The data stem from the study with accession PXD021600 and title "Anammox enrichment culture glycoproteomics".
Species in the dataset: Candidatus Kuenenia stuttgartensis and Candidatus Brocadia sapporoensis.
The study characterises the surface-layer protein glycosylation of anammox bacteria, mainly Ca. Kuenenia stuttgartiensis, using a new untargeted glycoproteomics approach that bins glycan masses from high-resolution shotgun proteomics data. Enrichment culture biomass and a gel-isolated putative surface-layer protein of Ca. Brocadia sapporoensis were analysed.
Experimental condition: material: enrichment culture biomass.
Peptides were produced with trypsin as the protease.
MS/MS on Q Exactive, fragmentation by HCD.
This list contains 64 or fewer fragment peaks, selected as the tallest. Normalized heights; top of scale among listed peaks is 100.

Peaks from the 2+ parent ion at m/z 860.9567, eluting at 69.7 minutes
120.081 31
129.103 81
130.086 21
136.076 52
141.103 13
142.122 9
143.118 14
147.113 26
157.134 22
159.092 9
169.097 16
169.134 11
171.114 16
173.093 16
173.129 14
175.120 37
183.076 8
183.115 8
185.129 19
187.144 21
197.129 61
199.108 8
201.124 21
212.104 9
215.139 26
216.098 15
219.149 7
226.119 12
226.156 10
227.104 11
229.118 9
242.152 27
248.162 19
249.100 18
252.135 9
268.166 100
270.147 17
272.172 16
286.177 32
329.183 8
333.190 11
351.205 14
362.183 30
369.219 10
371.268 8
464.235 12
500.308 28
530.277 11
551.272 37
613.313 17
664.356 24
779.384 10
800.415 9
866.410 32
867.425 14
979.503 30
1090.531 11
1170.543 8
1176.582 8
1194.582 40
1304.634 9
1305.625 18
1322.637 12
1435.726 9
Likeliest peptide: ITALQSQLSDISSETK, near certain, 99%
PTMs: none; Elemental formula: C72H125N19O29; Theoretical neutral mass: 1719.8891 Da; Error: +5.7 ppm; Share of listed intensity explained: 62%; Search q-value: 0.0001; Neutral mass: 1719.899 Da; Order not shown by the fragments: I1-T2, S6-Q7, S13-E14
Fragment matches:
268.166  b(3)-H2O
129.103  y(1)-H2O
197.129  b(2)-H2O
1194.582  y(11)
551.272  y(5)
866.410  y(8)
286.177  b(3)
979.503  y(9)
242.152  int LQ
215.139  b(2)
147.113  y(1)
664.356  y(6)
157.134  int AL-CO
187.144  a(2)
130.086  y(1)-NH3
201.124  int LS
248.162  y(2)
185.129  int AL
1305.625  y(12)-NH3
173.093  int TA
216.098  int QS
173.129  int LS-CO
464.235  y(4)
1322.637  y(12)
1090.531  y(10)-NH3
779.384  y(7)
1435.726  y(13)
229.118  int DI
1304.634  y(12)-H2O
183.115  int LS-H2O
1176.582  y(11)-H2O
329.183  int LQS